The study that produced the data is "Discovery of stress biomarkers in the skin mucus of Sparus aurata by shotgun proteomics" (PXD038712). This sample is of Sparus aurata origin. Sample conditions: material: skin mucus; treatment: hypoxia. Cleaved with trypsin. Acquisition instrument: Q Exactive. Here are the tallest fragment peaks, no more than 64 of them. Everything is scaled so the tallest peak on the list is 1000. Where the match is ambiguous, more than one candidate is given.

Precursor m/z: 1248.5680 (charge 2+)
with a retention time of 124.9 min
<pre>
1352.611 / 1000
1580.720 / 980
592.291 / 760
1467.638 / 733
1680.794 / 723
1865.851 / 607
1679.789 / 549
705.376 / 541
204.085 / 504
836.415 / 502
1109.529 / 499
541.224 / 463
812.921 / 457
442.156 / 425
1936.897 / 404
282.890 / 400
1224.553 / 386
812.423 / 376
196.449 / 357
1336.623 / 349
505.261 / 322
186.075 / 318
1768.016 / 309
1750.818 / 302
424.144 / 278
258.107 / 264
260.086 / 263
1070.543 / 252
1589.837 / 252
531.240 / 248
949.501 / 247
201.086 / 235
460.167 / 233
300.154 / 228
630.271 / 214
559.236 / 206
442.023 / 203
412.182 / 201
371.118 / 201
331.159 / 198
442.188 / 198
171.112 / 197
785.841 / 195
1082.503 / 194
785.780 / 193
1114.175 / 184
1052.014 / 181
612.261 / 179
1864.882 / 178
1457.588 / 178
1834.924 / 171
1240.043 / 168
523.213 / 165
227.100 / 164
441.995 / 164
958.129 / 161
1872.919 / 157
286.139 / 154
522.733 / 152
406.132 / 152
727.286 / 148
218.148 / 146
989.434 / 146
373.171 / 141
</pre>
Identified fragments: 592.29 y6 | 705.38 y7 | 541.22 b6-H2O | 442.16 b5-H2O | 505.26 y5 | 258.11 b3 | 260.09 internal GSD | 531.24 a6 | 201.09 b2 | 460.17 b5 | 630.27 b7 | 559.24 b6 | 612.26 b7-H2O | 1240.04 precursor-NH3^2 | 286.14 internal DVA | 727.29 b8-NH3 | 218.15 y2 | 373.17 internal SDVA
Peptide call: AEGSDVANAVLDGADC[Carbamidomethyl]VM[Oxidation]LSGETAK, high, 90%
Modifications: carbamidomethylation on C16 and oxidation on M18
Precursor mass error: +2.3 ppm
Matched intensity: 25%
Stretches of unproven order: A1-E2, S4-D5, N8-M18, G21-T23, A24-K25